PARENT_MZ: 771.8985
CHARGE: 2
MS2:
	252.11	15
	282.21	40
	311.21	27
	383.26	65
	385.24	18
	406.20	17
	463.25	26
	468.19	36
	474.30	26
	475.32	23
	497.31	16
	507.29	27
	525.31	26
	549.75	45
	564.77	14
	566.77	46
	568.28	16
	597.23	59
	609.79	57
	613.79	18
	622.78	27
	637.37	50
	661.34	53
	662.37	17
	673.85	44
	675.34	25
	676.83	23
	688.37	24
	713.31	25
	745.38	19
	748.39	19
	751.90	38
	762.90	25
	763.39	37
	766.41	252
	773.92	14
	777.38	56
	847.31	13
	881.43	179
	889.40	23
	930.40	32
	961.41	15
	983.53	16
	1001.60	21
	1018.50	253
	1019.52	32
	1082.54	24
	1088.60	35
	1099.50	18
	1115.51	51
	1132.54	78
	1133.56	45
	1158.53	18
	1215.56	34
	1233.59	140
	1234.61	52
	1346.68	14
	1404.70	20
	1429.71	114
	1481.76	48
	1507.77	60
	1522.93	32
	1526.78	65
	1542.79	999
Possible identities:
#1 [+26.0157]-IGITNHDEYSLVR 70%
Observed mass: 1541.782 Da
Labelled peaks: 474.30 [y4+], 637.37 [y5+], 766.41 [y6+], 881.43 [y7+], 1018.50 [y8+], 1132.54 [y9+], 566.77 [y9++], 1233.59 [y10+], 1346.68 [y11+], 673.85 [y11++], 525.31 [b5+], 662.37 [b6+], 777.38 [b7+], 748.39 [y6-H2O+], 1115.51 [y9-NH3+], 1215.56 [y10-H2O+], 507.29 [b5-H2O+], 889.40 [b8-NH3+], 282.21 [a3+], 497.31 [a5+], 762.90 [parent-H2O++], 763.39 [parent-NH3++], 1542.79 [parent+], 468.19 [internal-TNHD]

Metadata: Species: Homo sapiens. Protein cleavage by trypsin. Tandem mass spectra were obtained on timsTOF Pro. Peaks come from MaxQuant's processed lists, in which most multiply charged fragments are given as 1+.